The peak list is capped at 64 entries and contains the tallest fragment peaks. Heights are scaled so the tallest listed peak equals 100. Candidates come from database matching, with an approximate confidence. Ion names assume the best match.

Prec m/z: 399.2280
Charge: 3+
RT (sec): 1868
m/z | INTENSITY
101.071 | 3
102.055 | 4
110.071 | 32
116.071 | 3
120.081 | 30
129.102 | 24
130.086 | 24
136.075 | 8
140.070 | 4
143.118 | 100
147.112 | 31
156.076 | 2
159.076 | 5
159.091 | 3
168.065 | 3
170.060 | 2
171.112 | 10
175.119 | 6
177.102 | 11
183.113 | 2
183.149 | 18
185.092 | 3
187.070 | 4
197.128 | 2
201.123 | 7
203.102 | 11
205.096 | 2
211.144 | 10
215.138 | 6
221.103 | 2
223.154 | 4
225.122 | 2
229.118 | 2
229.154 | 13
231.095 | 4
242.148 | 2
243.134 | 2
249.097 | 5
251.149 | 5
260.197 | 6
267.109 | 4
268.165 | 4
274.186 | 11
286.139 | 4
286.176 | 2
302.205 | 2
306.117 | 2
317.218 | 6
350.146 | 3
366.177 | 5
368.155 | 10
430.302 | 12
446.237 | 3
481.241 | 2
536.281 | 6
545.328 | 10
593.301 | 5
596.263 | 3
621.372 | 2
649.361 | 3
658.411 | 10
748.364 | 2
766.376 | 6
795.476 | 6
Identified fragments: a2 at 143.118, Imm-H at 110.071, y1 at 147.112, y1-H2O at 129.102, y1-NH3 at 130.086, y4 at 430.302, TE-CO internal at 203.102, TEH internal at 368.155, b2 at 171.112, y5 at 545.328, y6 at 658.411, ID-CO internal at 201.123, y7 at 795.476, y2 at 260.197, IT internal at 215.138, b7 at 766.376, y3 at 317.218, HI internal at 251.149, EH-H2O internal at 249.097, HID internal at 366.177, HI-CO internal at 223.154, Imm-E at 102.055, EH internal at 267.109, DLG internal at 286.139, TE internal at 231.095, TEH-H2O internal at 350.146, ID internal at 229.118, IT-H2O internal at 197.128, ITEH internal at 481.241, b7-H2O at 748.364
Best hit: GITEHIDLGIK
Posterior probability: 98%
Modified residues: none
Chemical formula: C53H90N14O17
Intensity explained: 66%
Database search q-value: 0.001
Order not shown by the fragments: G1-I2, T3-E4

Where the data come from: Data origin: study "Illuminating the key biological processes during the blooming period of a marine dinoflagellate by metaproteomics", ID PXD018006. The material is from Prorocentrum donghaiense. Conditions of this sample: material: cells (field phytoplankton); setting: coastal sea, dinoflagellate bloom area; extract: tryptic peptides, high-pH reversed-phase fraction. Peptides were generated by digestion with trypsin. For these measurements the instrument was Q Exactive HF and fragmentation was done by HCD.